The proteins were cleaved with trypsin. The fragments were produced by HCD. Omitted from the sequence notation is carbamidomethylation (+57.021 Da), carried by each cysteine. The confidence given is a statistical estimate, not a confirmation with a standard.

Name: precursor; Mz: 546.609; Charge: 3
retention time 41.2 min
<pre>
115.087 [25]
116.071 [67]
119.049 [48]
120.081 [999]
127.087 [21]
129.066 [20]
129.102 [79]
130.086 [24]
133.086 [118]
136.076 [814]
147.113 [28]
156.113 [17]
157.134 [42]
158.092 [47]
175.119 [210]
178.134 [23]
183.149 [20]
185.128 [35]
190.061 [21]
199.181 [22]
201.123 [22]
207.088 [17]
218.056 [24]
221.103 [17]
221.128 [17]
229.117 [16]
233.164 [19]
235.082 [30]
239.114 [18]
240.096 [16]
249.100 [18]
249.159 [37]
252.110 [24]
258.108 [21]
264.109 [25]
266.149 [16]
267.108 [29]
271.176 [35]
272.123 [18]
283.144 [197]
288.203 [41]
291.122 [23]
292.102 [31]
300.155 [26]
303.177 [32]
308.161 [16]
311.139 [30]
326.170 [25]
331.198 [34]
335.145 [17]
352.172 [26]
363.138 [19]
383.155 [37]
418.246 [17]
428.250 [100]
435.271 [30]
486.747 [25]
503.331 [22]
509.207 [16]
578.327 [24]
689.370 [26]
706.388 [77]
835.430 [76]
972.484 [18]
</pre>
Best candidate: FYLAGNHEQE(+14.02)FLR
How sure: very likely
Molecular formula: C76H108N20O21; Calculated mass: 1636.7998 Da; Bonds covered: 8 of 12; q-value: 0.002; Stretches of unproven order: F1-Y2, L3-N6
Ions assigned: imm(F) 120.081, imm(Y) 136.076, y1 175.119, a2 283.144, y5 706.388, y6 835.430, y1-NH3 158.092, int. LA-CO 157.134, y2 288.203, int. LA 185.128, y2-NH3 271.176, b2 311.139, y3 435.271, int. HE 267.108, y7(2+) 486.747, y4 578.327, int. NH 252.110, int. EQ 258.108, int. AG 129.066, y7 972.484, int. HE-CO 239.114, int. QE(+14.02) 272.123, y3-NH3 418.246, int. NHEQ 509.207, int. EQ-H2O 240.096